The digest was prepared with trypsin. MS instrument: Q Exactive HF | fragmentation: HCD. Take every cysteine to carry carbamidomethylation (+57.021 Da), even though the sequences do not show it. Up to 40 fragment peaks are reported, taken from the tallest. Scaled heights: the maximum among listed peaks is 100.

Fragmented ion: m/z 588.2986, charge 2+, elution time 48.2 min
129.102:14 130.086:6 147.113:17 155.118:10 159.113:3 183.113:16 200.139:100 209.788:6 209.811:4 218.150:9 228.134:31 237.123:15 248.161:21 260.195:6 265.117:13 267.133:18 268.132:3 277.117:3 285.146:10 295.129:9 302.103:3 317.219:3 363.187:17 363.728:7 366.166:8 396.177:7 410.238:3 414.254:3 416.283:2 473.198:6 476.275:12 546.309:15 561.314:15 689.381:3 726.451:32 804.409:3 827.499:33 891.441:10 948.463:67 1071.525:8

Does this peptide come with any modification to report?
Nope.

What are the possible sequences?
NLGSDNVIDTK
Chance of being right: 99%

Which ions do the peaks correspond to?
- 129.102: y1-H2O
- 130.086: y1-NH3
- 147.113: y1
- 200.139: a2
- 228.134: b2
- 248.161: y2
- 268.132: b3-NH3
- 363.187: y3
- 476.275: y4
- 689.381: y6
- 804.409: y7
- 891.441: y8
- 948.463: y9